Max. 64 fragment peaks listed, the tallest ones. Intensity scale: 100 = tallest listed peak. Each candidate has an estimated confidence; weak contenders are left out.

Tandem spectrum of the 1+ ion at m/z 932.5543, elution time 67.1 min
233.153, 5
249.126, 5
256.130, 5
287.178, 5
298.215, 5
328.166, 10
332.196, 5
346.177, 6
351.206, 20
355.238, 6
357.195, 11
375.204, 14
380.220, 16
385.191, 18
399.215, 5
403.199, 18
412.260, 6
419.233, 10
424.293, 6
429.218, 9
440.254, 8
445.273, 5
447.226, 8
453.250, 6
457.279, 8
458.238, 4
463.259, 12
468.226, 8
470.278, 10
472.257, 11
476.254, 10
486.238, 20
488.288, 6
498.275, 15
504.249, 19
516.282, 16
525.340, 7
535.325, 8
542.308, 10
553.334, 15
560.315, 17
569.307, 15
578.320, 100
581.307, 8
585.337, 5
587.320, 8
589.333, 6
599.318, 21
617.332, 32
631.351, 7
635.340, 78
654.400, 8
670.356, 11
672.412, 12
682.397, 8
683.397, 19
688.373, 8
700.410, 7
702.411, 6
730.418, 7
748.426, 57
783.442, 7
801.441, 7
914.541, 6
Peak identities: 233.153 (y2), 249.126 (TF internal), 256.130 (GPT internal), 298.215 (b3), 328.166 (PTF-H2O internal), 346.177 (PTF internal), 355.238 (b4), 380.220 (y3), 403.199 (GPTF internal), 447.226 (PTFT internal), 463.259 (y4-H2O), 525.340 (a6), 535.325 (b6-H2O), 553.334 (b6), 560.315 (y5-H2O), 578.320 (y5), 617.332 (y6-H2O), 635.340 (y6), 672.412 (a7), 682.397 (b7-H2O), 700.410 (b7), 730.418 (y7-H2O), 748.426 (y7), 783.442 (b8-H2O), 801.441 (b8), 914.541 (p-H2O)
Match: AILGPTFTL, 99%
PTMs: none
Theoretical neutral mass: 931.5379 Da
Mass error: +9.8 ppm
Intensity explained: 54%
Cleavages seen: 6 of 8
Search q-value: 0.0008
Residues whose order the peaks leave open: A1-I2, P5-T6

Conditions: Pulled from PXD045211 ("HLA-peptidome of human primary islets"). Sampled organism(s): Homo sapiens. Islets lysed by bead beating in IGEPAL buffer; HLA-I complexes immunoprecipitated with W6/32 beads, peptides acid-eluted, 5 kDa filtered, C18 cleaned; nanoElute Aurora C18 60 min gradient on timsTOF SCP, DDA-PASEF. Recorded for this sample: material: pancreatic islets; clinical group: non-diabetic donor; treatment: none (untreated); extract: HLA class I-bound peptides (W6/32 immunoprecipitation). Peptides analyzed as is, no protease digest. Data acquired on timsTOF SCP.